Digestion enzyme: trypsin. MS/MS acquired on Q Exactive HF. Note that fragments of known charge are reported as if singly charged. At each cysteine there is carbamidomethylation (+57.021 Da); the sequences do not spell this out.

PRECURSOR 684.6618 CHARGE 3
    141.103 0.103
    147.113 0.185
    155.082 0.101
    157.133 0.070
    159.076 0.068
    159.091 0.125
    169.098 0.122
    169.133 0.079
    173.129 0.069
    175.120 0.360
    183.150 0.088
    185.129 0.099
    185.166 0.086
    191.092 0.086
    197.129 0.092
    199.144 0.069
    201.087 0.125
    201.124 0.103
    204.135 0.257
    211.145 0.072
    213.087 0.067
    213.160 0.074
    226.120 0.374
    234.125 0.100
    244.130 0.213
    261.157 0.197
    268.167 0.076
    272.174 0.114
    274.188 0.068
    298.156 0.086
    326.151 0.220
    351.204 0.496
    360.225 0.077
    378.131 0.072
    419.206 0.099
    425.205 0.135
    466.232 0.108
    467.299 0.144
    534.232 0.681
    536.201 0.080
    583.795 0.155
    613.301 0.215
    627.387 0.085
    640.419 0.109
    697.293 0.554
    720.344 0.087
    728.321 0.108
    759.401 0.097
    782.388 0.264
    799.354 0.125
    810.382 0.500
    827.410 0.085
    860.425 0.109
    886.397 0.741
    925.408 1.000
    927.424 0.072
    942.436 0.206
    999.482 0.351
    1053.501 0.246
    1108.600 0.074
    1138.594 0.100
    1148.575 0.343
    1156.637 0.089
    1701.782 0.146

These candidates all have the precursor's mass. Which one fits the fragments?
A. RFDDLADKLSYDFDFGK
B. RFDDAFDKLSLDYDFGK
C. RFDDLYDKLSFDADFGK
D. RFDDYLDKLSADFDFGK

RFDDYLDKLSADFDFGK, labeled D. The matched b and y ions number 10 for A, 7 for B, 14 for C and 17 for D.

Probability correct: 99%
Matched peaks: 147.113 -> y1, 159.076 -> int(SA), 173.129 -> int(LS-CO), 201.124 -> int(LS), 204.135 -> y2, 244.130 -> int(DK), 351.204 -> y3, 378.131 -> int(FDD), 419.206 -> b3, 466.232 -> y4, 534.232 -> b4, 583.795 -> b9 2+, 613.301 -> y5, 697.293 -> b5, 720.344 -> b12 2+, 728.321 -> y6, 782.388 -> a6, 810.382 -> b6, 886.397 -> y8, 925.408 -> b7, 999.482 -> y9, 1053.501 -> b8, 1148.575 -> b9-H2O, 1701.782 -> b14